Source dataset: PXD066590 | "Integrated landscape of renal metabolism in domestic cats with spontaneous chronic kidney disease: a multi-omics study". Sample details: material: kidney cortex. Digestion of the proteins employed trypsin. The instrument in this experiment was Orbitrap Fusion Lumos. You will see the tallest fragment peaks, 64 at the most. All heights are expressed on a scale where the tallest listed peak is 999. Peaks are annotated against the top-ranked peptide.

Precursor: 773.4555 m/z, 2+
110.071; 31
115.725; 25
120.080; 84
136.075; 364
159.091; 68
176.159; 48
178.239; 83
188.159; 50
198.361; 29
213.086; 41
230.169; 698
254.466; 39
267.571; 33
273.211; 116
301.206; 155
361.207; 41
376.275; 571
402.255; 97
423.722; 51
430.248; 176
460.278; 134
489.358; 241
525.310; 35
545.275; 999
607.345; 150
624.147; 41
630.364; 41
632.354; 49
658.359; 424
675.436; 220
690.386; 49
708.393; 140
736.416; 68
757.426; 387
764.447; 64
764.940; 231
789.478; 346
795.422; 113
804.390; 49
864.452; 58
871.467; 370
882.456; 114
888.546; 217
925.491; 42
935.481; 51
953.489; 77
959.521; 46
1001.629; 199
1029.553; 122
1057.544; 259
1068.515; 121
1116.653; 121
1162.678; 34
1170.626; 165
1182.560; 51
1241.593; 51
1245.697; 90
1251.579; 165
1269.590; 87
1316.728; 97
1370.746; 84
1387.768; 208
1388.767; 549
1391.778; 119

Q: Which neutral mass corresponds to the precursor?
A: (m/z − 1.00728) × 2 = 1544.896 Da.

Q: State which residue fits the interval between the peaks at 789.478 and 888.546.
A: gap=99.068; residue=valine (V); residue mass=99.068

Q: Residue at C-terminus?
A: Residue: lysine (K).

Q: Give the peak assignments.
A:
159.091: Imm-W
230.169: whole tag
273.211: a1
301.206: b1
376.275: y1
402.255: a2
430.248: b2
489.358: y2
545.275: b3
630.364: a4
658.359: b4
675.436: y3
757.426: b5
764.447: p-H2O^2
764.940: p-NH3^2
789.478: y4
871.467: b6
888.546: y5
1001.629: y6
1029.553: a7
1057.544: b7
1116.653: y7
1170.626: b8
1245.697: y8

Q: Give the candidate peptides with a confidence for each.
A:
1. (+229.16)-AEDIVNWLK(+229.16) | 99%

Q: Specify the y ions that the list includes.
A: y1, y2, y3, y4, y5, y6, y7 and y8.